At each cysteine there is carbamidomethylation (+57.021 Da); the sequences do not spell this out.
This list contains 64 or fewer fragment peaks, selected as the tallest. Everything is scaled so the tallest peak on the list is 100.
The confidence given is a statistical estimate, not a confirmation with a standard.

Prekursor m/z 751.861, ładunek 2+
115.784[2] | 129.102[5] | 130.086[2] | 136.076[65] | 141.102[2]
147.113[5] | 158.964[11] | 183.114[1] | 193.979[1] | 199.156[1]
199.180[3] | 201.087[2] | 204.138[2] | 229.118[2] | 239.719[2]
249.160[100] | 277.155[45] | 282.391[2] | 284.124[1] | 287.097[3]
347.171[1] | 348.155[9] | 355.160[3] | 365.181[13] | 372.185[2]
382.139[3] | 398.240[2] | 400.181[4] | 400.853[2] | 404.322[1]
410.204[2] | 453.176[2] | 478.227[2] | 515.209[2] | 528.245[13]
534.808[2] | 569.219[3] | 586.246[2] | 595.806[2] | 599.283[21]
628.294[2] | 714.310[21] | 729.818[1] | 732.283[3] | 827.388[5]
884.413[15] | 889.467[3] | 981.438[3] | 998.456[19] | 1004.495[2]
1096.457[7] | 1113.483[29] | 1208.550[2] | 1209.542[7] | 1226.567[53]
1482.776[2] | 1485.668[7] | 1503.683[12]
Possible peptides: {"YILDNGLDAYW[Dioxidation]K": 0.90}
Chemical formula: C70H99N15O22; Cleavages seen: 10 of 11; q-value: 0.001; Protein's organism: Nitrososphaera viennensis; Residues the ladder does not order: Y1-I2
Identified fragments: 129.10 [y1-H2O], 130.09 [y1-NH3], 136.08 [immonium Y], 147.11 [y1], 229.12 [internal LD], 249.16 [a2], 277.16 [b2], 287.10 [internal DNG], 347.17 [y2-H2O], 348.16 [y2-NH3], 365.18 [y2], 382.14 [internal YW[Dioxidation]], 400.18 [internal LDNG], 453.18 [internal AYW[Dioxidation]], 528.25 [y3], 599.28 [y4], 714.31 [y5], 827.39 [y6], 884.41 [y7], 981.44 [y8-NH3], 998.46 [y8], 1096.46 [y9-NH3], 1113.48 [y9], 1208.55 [y10-H2O], 1209.54 [y10-NH3], 1226.57 [y10]

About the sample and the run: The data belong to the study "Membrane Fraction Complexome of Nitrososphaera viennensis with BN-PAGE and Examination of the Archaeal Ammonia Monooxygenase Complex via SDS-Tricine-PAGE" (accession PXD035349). The sample comes from Nitrososphaera viennensis EN76. Conditions of this sample: strain: EN76; material: membrane fraction; medium: freshwater medium with ammonium chloride and pyruvate; setting: continuous bioreactor culture; extract: n-dodecyl-beta-D-maltoside solubilised membrane proteins, gel bands. The proteins had been digested by trypsin. Acquisition was done on Q Exactive HF. The peak lists were processed by MaxQuant, which moves fragments of known charge to their 1+ m/z.